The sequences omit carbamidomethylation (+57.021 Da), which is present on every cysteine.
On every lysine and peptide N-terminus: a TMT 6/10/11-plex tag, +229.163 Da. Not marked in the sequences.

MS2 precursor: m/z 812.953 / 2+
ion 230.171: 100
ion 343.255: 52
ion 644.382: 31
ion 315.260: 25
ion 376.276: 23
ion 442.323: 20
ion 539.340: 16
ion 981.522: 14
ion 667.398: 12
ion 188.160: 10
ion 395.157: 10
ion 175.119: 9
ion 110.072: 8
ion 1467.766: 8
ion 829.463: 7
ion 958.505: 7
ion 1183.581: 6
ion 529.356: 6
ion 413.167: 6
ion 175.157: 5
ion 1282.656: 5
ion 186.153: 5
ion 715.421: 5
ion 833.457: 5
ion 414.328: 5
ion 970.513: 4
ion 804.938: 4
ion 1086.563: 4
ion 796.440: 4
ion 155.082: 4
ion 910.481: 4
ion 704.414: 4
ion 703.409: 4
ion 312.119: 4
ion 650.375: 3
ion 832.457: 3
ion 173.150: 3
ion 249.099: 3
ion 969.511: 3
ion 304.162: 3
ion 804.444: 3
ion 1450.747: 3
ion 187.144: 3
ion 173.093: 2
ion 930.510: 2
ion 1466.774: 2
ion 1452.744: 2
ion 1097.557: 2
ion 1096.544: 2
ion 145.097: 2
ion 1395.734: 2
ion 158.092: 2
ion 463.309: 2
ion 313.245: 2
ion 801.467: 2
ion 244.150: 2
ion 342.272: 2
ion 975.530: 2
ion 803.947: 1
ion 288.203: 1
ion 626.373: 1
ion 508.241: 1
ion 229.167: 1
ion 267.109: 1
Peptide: LVSDANEQYK [0.99]
Cleavages seen: 9 of 9; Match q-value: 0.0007; Source protein: Microtubule-actin cross-linking factor 1, isoforms 6/7 (Macf1, Q69ZZ9); Observed mass: 1623.891 Da; Order not shown by the fragments: none
Labelled peaks: cleaved tag at 230.171 | a1 at 315.260 | b1 at 343.255 | y1 at 376.276 | a2 at 414.328 | b2 at 442.323 | b3 at 529.356 | y2 at 539.340 | b4-H2O at 626.373 | b4 at 644.382 | y3-NH3 at 650.375 | y3 at 667.398 | b5 at 715.421 | y4 at 796.440 | a6 at 801.467 | precursor-H2O++ at 803.947 | precursor-NH3++ at 804.444 | b6 at 829.463 | y5 at 910.481 | a7 at 930.510 | b7 at 958.505 | y6 at 981.522 | b8 at 1086.563 | y7 at 1096.544 | y7 13C at 1097.557 | y8 at 1183.581 | y9 at 1282.656

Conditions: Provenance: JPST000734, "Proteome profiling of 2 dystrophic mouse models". Sample source (organism): Mus musculus. Digested with trypsin. Fragmentation: HCD; instrument: Q Exactive.